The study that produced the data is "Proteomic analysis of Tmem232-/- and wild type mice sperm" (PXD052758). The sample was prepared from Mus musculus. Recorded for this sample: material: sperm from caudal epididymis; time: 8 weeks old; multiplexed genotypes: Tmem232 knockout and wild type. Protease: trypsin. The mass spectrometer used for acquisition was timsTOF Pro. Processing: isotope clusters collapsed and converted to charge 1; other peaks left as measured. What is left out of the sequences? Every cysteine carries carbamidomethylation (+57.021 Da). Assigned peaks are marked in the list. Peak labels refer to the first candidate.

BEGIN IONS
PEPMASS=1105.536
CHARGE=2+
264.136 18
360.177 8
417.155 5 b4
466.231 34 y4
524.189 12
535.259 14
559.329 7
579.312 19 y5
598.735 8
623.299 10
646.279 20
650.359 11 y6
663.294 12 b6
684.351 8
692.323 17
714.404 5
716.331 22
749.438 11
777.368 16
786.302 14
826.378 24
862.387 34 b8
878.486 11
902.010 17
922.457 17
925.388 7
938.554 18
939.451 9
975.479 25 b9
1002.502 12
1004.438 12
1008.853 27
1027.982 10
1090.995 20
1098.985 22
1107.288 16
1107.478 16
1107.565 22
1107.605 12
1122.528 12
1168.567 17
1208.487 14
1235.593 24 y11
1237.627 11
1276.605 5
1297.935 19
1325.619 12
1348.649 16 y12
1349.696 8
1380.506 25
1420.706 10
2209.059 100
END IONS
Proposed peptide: GTEEVFQALEDNQVALSTMK
Reliability: 90%
Formula: C94H152N24O35S; Monoisotopic mass: 2209.0573 Da; Cleavages seen: 7 of 19; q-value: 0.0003; Taxon: Mus musculus; Neutral mass: 2209.057 Da